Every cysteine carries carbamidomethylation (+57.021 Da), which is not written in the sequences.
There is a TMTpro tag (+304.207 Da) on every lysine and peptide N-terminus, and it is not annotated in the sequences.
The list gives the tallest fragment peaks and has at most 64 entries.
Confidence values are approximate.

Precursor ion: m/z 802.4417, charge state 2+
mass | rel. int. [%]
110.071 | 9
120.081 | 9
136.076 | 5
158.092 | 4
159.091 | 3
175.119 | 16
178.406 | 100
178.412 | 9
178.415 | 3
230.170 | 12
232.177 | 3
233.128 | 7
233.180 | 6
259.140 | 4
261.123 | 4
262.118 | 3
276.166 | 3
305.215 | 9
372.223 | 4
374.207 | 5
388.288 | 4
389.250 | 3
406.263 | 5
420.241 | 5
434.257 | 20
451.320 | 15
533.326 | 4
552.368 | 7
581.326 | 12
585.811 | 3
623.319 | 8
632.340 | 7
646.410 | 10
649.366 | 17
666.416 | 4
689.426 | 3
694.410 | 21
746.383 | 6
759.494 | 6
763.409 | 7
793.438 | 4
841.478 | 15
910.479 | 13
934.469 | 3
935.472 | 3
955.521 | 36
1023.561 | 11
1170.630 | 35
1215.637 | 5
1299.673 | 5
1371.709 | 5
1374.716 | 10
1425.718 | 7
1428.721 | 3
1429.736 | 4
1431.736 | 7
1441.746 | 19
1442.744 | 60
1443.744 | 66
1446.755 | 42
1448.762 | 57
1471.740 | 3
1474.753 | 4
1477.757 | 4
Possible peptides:
1. EFLFNPYLTR 0.99
Modifications: only the fixed ones | Calculated mass: 1602.8731 Da | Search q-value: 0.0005 | Neutral mass: 1602.869 Da
Annotated peaks:
120.081 F immonium
136.076 Y immonium
158.092 y1-NH3
175.119 y1
259.140 y2-NH3
276.166 y2
305.215 whole tag
372.223 y3-NH3
374.207 internal-PYL
389.250 y3
406.263 a1
434.257 b1
581.326 b2
632.340 y5-NH3
649.366 y5
666.416 a3
694.410 b3
746.383 y6-NH3
763.409 y6
793.438 parent-H2O++
841.478 b4
910.479 y7
955.521 b5
1023.561 y8
1170.630 y9
1215.637 b7

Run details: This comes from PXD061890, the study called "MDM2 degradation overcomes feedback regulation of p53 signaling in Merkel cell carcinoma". Sampled organism(s): Homo sapiens. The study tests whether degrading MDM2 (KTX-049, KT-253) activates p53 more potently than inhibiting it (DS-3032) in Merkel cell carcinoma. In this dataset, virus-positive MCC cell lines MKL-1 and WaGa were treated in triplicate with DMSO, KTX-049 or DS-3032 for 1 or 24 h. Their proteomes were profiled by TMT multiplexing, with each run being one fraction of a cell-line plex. Proteolytic enzyme: trypsin. The instrument in this experiment was Orbitrap Fusion Lumos; ions were fragmented by HCD.